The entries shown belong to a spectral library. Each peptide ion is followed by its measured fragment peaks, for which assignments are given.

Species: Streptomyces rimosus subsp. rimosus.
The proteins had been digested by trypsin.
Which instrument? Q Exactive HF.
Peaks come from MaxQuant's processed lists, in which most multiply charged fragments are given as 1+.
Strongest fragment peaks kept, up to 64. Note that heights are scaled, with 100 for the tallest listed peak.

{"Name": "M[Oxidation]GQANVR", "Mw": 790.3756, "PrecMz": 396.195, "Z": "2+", "ions": [[56.05, 66], [60.50, 3], [62.08, 3], [62.41, 3], [66.78, 29], [70.07, 5], [72.08, 8, "immonium V"], [74.06, 100], [76.04, 4], [77.06, 3], [78.19, 3], [84.04, 5, "immonium Q-NH3"], [84.08, 13], [86.10, 7], [95.33, 3], [101.07, 24, "immonium Q"], [104.01, 3], [106.04, 9], [109.45, 3], [110.07, 52], [112.09, 6, "immonium R-NH3"], [113.07, 8], [116.07, 3], [141.07, 12, "b2-CH4SO"], [155.08, 8], [158.09, 14, "y1-NH3"], [175.12, 39, "y1"], [177.07, 12, "a2"], [186.09, 4], [191.08, 3], [191.09, 14], [196.07, 4], [205.06, 16, "b2"], [224.07, 13], [250.09, 3], [252.10, 4], [257.16, 4, "y2-NH3"], [269.12, 10, "b3-CH4SO"], [274.19, 12, "y2"], [275.13, 6], [277.14, 10], [285.65, 9, "y5-NH3++"], [297.12, 4], [316.10, 5, "b3-NH3"], [327.67, 20], [355.68, 26], [371.20, 7, "y3-NH3"], [387.68, 13, "p-NH3++"], [388.23, 26, "y3"], [404.19, 8], [459.27, 75, "y4"], [503.39, 3], [517.27, 19], [570.30, 13, "y5-NH3"], [587.33, 23, "y5"], [637.31, 7], [644.35, 48, "y6"], [654.33, 87], [727.39, 91]]}
Est. probability: 99%

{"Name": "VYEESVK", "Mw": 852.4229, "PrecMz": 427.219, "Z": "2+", "ions": [[60.05, 1, "immonium S"], [70.07, 8], [72.08, 100, "immonium V"], [74.06, 1], [84.08, 4, "immonium K-NH3"], [86.10, 6], [102.06, 1, "immonium E"], [110.07, 4], [129.10, 6, "y1-H2O"], [130.09, 3, "y1-NH3"], [136.08, 50, "immonium Y"], [141.10, 5], [147.11, 9, "y1"], [169.10, 5], [173.13, 1], [175.12, 3], [226.12, 1], [235.14, 27, "a2"], [246.18, 5, "y2"], [259.09, 2, "EE internal"], [263.14, 4, "b2"], [265.12, 2, "YE-CO internal"], [293.11, 5, "YE internal"], [297.16, 1], [297.19, 1], [298.14, 1], [310.10, 1], [328.11, 5, "EES-H2O internal"], [333.21, 10, "y3"], [346.12, 3, "EES internal"], [392.23, 3], [409.17, 1], [422.15, 2, "YEE internal"], [444.25, 3, "y4-H2O"], [459.27, 3], [462.26, 7, "y4"], [491.18, 4], [509.19, 2, "YEES internal"], [573.29, 6, "y5-H2O"], [590.24, 1, "b5-H2O"], [591.30, 25, "y5"], [615.36, 4], [686.40, 5], [754.36, 24, "y6"], [854.52, 2]]}
Est. probability: 99%

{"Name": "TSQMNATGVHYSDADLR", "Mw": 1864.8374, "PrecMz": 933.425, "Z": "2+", "ions": [[175.12, 27, "y1"], [189.09, 3, "b2"], [191.09, 5], [216.10, 5, "SQ internal"], [244.09, 5], [262.15, 3], [288.20, 100, "y2"], [299.14, 6, "b3-H2O"], [301.13, 3, "HY internal"], [317.15, 11, "b3"], [357.18, 3], [402.28, 7], [440.21, 3], [448.18, 3, "b4"], [474.27, 18, "y4"], [492.28, 3], [517.31, 3], [562.23, 3, "b5"], [589.30, 4, "y5"], [615.34, 3], [616.24, 3, "b6-NH3"], [624.35, 7], [633.27, 4, "b6"], [646.35, 4], [676.33, 18, "y6"], [689.25, 5], [705.88, 4], [709.84, 4, "y13++"], [756.41, 4], [758.35, 3], [783.41, 12], [812.95, 7], [839.39, 33, "y7"], [873.38, 3, "b9-NH3"], [890.41, 4, "b9"], [896.50, 9], [915.44, 4], [916.46, 9], [917.44, 3], [924.43, 4, "p-H2O++"], [924.92, 7, "p-NH3++"], [976.45, 60, "y8"], [1009.59, 7], [1027.46, 9, "b10"], [1075.52, 9, "y9"], [1110.63, 17], [1132.54, 39, "y10"], [1190.53, 5, "b11"], [1233.59, 37, "y11"], [1235.58, 3], [1247.69, 17], [1255.60, 3], [1304.63, 23, "y12"], [1392.58, 5, "b13"], [1410.74, 6], [1418.67, 27, "y13"], [1420.66, 3], [1511.80, 5], [1549.70, 23, "y14"], [1560.64, 5, "b15-H2O"], [1578.65, 19, "b15"], [1642.72, 3], [1660.74, 8, "y15-NH3"], [1849.95, 48]]}
Est. probability: 99%